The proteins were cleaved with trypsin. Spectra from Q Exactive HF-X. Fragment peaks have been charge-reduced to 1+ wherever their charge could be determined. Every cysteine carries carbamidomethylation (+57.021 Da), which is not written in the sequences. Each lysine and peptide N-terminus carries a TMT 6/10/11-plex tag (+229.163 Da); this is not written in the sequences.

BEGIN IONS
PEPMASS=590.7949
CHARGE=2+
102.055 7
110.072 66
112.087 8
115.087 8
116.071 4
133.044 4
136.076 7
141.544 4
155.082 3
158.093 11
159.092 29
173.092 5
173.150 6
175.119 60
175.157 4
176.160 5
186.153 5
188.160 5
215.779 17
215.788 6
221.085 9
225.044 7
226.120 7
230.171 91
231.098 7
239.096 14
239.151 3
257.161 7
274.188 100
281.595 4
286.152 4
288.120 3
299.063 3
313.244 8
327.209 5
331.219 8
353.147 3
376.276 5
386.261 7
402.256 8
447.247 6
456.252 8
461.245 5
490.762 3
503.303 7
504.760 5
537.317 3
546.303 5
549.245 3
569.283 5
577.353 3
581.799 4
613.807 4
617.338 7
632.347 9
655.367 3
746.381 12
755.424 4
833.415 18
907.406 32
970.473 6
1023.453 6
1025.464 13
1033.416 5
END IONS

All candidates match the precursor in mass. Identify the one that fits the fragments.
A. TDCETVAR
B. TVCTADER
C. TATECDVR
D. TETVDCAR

Candidate C, TATECDVR.

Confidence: very likely, 95%
Peak annotations: 175.12 y1, 274.19 y2, 549.25 y4, 331.22 b1, 402.26 b2, 503.30 b3, 632.35 b4, 907.41 b6, 158.09 y1-NH3, 257.16 y2-NH3, 102.06 immonium E, 112.09 immonium R-NH3, 133.04 immonium C(cam), 230.17 intact tag